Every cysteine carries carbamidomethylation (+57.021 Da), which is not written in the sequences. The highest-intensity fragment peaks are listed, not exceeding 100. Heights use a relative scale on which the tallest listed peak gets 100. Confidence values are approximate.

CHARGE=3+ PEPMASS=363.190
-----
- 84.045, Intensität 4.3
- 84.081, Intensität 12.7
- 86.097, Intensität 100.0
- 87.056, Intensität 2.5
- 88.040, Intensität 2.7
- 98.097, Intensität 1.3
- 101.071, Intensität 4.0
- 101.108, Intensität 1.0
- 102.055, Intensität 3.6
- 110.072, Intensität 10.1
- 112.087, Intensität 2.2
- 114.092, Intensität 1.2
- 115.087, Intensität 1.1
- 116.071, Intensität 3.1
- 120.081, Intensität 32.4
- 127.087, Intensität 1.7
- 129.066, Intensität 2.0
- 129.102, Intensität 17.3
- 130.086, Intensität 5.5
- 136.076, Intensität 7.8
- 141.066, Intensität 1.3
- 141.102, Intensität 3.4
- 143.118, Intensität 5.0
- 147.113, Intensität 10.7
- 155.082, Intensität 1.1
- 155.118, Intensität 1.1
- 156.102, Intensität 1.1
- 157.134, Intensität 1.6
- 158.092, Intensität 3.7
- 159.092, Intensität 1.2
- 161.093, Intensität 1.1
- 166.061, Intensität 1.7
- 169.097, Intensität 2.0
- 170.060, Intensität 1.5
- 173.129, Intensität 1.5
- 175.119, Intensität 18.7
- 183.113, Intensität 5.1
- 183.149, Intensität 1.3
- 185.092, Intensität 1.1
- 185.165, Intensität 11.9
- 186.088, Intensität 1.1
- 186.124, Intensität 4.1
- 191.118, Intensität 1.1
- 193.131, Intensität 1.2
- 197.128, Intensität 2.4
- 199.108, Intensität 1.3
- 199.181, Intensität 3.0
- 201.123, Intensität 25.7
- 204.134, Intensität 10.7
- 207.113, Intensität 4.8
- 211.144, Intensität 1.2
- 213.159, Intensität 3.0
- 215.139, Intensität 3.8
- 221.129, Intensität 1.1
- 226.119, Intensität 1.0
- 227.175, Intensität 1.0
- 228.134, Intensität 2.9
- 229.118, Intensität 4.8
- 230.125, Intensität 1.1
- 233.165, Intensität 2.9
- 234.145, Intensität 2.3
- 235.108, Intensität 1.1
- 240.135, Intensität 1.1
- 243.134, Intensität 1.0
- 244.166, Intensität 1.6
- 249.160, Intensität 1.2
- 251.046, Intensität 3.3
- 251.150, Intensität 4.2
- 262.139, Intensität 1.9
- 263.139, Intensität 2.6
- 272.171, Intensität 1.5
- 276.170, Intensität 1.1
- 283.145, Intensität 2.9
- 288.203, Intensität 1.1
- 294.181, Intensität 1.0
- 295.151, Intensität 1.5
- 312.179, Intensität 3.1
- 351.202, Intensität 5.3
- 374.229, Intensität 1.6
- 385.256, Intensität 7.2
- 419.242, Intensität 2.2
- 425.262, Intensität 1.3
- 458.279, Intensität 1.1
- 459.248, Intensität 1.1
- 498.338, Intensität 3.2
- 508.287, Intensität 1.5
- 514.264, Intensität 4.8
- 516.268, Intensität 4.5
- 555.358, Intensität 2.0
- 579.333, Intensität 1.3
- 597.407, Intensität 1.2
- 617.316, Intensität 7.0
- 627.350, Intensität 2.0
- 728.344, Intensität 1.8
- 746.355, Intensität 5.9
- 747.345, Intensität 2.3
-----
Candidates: {"LDIETGFHR": "99%"}
Modifications: none; Elemental formula: C48H74N14O15; Calculated mass: 1086.5458 Da; Bond coverage: 7 of 8; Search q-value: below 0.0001; Protein match: Protein SGT1 homolog (SUGT1, Q9Y2Z0); Position in protein: 108-116; Species: Homo sapiens; Residues whose order the peaks leave open: L1-D2
Peak annotations: immonium E-H2O 84.045, immonium L/I 86.097, immonium D 88.040, immonium E 102.055, immonium H 110.072, immonium R-NH3 112.087, immonium F 120.081, y1-NH3 158.092, y1 175.119, a2 201.123, IE-CO internal 215.139, b2 229.118, y3^2 230.125, IE internal 243.134, y2-NH3 295.151, y2 312.179, y3 459.248, y4 516.268, y5 617.316, y6-H2O 728.344, y6 746.355

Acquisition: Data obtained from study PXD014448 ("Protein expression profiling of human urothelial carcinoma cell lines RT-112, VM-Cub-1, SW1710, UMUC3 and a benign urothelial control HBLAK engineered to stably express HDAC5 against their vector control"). Source species: Homo sapiens. Proteins were subjected to digestion with trypsin. Spectra were acquired by HCD fragmentation; the instrument was Q Exactive.